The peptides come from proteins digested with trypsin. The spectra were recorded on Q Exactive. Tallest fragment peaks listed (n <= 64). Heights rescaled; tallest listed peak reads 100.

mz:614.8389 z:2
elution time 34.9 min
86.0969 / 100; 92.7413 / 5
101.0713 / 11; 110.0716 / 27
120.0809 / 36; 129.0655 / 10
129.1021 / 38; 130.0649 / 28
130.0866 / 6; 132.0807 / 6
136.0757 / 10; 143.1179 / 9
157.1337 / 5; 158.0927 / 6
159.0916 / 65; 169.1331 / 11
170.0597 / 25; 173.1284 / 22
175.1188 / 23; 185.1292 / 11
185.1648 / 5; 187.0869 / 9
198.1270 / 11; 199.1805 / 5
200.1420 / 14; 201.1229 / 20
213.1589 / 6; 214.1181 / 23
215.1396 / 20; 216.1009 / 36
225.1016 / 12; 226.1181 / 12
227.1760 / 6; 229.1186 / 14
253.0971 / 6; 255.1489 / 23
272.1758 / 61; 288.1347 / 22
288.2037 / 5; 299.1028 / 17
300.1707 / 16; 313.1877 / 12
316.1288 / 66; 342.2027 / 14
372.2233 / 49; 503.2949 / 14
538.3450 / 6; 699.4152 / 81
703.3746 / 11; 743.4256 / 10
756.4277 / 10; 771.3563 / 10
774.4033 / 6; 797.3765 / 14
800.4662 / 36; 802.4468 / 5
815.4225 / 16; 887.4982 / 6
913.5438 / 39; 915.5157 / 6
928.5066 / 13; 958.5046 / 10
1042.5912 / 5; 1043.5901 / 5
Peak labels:
y1: 175.1188
y5: 503.2949
y7: 699.4152
y8: 800.4662
y9: 913.5438
y10: 1042.5912
b2: 316.1288
y1-17: 158.0927
a2: 288.1347
imm L/I: 86.0969
imm W: 159.0916
y10+i: 1043.5901
Match: WEITPVTVAGR (0.99)
Modifications: none; Formula: C56H89N15O16; Monoisotopic mass: 1227.6612 Da; Mass error: +1.7 ppm; Bonds covered: 6 of 10; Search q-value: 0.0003; Measured neutral mass: 1227.663 Da; Residues whose order the peaks leave open: P5-V6, T7-G10